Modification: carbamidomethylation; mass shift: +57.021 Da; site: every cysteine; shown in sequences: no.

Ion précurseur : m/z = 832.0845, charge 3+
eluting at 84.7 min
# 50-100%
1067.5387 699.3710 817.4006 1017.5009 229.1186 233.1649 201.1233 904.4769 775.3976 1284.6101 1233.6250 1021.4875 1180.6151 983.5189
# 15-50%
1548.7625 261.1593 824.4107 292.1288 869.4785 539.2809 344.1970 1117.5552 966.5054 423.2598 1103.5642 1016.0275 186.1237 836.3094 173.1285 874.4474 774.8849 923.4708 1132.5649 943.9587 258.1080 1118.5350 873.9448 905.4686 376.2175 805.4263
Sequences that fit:
* IDYQEVVVSEVTDELHVYTQK, probability 99%
PTMs: none | Matched intensity: 31% | Bonds covered: 10 of 20 | Observed mass: 2493.232 Da | Order not fixed by the main ion series: I1-D2, Y3-E5, S9-V11, D13-L15, H16-V17, T19-K21
Peaks accounted for: 201.12 -> a2; 229.12 -> b2; 376.22 -> y3; 539.28 -> y4; 774.88 -> y13++; 775.40 -> y6; 824.41 -> y14++; 873.94 -> y15++; 874.45 -> y15++ iso1; 923.47 -> y16++; 1132.56 -> y9; 1233.63 -> y10; 1548.76 -> y13
Apparently also in the isolation window: M[Oxidation]EFDESVLDQGDENGIFEYIK (3+), giving 423.26 -> y3; 699.37 -> y5; 869.48 -> y7; 983.52 -> y8; 1284.61 -> y11

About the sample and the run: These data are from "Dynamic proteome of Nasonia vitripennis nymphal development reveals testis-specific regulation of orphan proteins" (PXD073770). Sampled organism(s): Nasonia vitripennis. Cleavage enzyme: trypsin. The instrument in this experiment was Q Exactive HF.